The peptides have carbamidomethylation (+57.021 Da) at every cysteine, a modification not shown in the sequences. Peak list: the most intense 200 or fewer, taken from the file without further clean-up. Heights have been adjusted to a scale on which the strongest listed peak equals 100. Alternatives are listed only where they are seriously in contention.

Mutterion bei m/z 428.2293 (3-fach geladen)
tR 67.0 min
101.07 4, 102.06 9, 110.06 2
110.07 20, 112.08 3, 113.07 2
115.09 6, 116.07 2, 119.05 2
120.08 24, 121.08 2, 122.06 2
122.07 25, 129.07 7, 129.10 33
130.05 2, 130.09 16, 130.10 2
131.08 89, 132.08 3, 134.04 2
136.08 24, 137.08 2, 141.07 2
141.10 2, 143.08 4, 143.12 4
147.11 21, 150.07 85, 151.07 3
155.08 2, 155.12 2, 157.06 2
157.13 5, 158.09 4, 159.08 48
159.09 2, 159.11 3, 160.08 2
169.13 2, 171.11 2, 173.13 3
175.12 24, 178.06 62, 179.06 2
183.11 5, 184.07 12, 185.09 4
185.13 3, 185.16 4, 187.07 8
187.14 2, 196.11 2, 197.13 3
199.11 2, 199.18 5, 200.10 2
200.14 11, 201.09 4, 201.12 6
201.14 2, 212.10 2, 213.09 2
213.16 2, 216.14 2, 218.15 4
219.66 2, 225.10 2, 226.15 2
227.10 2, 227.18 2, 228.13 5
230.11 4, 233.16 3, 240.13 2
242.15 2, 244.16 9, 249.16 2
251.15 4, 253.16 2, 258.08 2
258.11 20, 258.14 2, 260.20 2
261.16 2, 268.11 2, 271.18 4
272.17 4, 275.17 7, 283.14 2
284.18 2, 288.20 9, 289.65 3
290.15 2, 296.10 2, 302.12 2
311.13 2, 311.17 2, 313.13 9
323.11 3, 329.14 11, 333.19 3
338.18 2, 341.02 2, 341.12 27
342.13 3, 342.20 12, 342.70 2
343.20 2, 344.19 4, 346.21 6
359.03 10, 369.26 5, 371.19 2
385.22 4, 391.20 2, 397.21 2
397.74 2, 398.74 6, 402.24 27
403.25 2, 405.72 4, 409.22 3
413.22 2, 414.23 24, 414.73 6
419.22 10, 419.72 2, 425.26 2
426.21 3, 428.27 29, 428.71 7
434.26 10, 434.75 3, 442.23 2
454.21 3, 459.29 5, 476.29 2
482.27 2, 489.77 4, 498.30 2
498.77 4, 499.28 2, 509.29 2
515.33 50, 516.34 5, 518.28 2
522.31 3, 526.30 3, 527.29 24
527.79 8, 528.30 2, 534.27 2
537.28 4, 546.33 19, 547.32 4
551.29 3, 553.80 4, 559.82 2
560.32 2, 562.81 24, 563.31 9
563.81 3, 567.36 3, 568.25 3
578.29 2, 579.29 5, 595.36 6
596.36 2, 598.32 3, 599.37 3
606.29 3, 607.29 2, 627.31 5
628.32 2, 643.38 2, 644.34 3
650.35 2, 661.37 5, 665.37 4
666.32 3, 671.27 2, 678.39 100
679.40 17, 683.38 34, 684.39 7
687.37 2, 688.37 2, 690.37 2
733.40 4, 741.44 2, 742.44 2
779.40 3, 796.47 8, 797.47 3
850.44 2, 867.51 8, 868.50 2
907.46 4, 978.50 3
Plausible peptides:
1. SAAGEALHSLAGAK 99%
Formula: C54H91N17O19
Explained intensity: 36%
Bond coverage: 13 of 13
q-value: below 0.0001
From protein: Peroxisome biogenesis factor 10 (Pex10, B1AUE5)
Position in protein: 25-38
Measured neutral mass: 1281.666 Da
Assignments: 131.08 a2, 159.08 b2, 683.38 y7, 129.10 y1-H2O, 562.81 y12++, 527.29 y11++, 147.11 y1, 258.11 int AGE, 110.07 Imm-H, 546.33 y6, 130.09 y1-NH3, 342.20 y7++, 200.14 y2-H2O, 329.14 int AAGE, 434.26 y9++, 102.06 Imm-E, 563.31 y12++ M+1, 796.47 y8, 527.79 y11++ M+1, 867.51 y9, 275.17 y3, 684.39 y7 M+1, 346.21 y4, 201.12 y2-NH3, 398.74 y8++, 459.29 y5, 230.11 b3, 553.80 y12-H2O++, 498.77 y10++, 665.37 y7-H2O, 489.77 y10-H2O++, 218.15 y2, 797.47 y8 M+1, 333.19 y7-H2O++, 132.08 a2 M+1, 563.81 y12++ M+2, 434.75 y9++ M+1, 598.32 y13++, 409.22 int ALHS, 342.70 y7++ M+1, 371.19 int GEAL, 141.07 b2-H2O, 212.10 b3-H2O, 338.18 int LHS, 160.08 b2 M+1, 242.15 int LAG, 518.28 y11-H2O++, 130.10 y1-H2O M+1, 200.10 int AAG, 343.20 y7++ M+2, 201.14 y2-H2O M+1

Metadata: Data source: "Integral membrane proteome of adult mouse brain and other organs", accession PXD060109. Sample species: Mus musculus. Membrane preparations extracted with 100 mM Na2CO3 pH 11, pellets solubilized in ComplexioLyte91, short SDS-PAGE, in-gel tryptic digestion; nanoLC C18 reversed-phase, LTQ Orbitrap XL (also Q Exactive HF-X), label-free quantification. Experimental condition: genotype: wild type; material: intestine; extract: integral membrane fraction (carbonate-extracted); time: adult. Proteolysis: trypsin.